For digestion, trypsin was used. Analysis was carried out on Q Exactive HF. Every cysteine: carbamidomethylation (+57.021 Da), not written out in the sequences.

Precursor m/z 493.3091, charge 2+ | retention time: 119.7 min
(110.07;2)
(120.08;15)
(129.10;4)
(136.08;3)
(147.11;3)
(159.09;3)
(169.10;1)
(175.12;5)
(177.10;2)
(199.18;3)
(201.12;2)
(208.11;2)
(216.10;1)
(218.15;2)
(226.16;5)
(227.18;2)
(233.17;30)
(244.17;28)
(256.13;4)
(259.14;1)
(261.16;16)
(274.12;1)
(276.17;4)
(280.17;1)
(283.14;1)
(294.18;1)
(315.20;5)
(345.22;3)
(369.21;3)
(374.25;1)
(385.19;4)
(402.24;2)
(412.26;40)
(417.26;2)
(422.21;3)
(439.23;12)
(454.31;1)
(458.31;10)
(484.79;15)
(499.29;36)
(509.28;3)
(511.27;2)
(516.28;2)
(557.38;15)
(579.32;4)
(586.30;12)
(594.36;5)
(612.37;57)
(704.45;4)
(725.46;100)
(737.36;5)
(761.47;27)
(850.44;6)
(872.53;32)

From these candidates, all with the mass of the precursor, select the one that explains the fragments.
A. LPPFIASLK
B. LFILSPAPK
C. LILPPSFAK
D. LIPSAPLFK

B; LFILSPAPK. Totals of matched b and y ions: 2 for A, 10 for B, 4 for C and 4 for D.

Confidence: very strong
What each peak is: Imm-F (120.08); y1-H2O (129.10); y1 (147.11); int. PA (169.10); int. IL-CO (199.18); int. LS (201.12); y2-H2O (226.16); int. IL (227.18); a2 (233.17); y2 (244.17); int. SPA (256.13); b2 (261.16); y3 (315.20); int. LSPA (369.21); b3 (374.25); y4 (412.26); y5 (499.29); y6-H2O (594.36); y6 (612.37); y7 (725.46); y8 (872.53)